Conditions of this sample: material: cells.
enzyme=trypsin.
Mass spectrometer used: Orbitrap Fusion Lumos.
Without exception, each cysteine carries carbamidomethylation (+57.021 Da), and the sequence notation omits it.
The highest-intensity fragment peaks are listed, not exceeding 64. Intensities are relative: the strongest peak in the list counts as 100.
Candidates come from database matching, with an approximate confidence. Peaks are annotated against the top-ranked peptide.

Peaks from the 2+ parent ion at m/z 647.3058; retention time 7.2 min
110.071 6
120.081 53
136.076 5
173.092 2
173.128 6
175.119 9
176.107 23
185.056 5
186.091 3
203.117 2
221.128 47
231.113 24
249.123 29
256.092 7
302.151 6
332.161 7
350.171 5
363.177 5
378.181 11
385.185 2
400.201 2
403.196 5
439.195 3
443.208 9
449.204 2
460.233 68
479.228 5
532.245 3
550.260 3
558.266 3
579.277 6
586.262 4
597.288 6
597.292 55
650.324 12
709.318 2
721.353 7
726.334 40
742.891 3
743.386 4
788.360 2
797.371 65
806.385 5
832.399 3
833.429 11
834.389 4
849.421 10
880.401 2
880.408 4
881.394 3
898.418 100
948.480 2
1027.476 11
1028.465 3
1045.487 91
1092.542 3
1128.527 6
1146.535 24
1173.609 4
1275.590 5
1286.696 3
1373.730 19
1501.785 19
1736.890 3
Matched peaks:
m/z 110.071: immonium H
m/z 120.081: immonium F
m/z 173.092: int(TA)
m/z 175.119: y1
m/z 221.128: a2
m/z 231.113: b2-H2O
m/z 249.123: b2
m/z 332.161: int(TFT-H2O)
m/z 350.171: int(TFT)
m/z 363.177: y3
m/z 378.181: b3-H2O
m/z 439.195: int(TAEH)
m/z 443.208: y4-NH3
m/z 449.204: int(FTAE)
m/z 460.233: y4
m/z 479.228: b4-H2O
m/z 550.260: b5-H2O
m/z 597.292: y5
m/z 726.334: y6
m/z 797.371: y7
m/z 880.408: y8-H2O
m/z 881.394: y8-NH3
m/z 898.418: y8
m/z 1027.476: y9-H2O
m/z 1028.465: y9-NH3
m/z 1045.487: y9
m/z 1128.527: y10-H2O
m/z 1146.535: y10
First choice: FTFTAEHPGMR
Conf.: 99%
Molecular formula: C58H84N16O16S | Error: -0.1 ppm | Matched intensity: 77% | Bond coverage: 9 of 10 | Measured neutral mass: 1292.597 Da | Order not fixed by the main ion series: G9-M10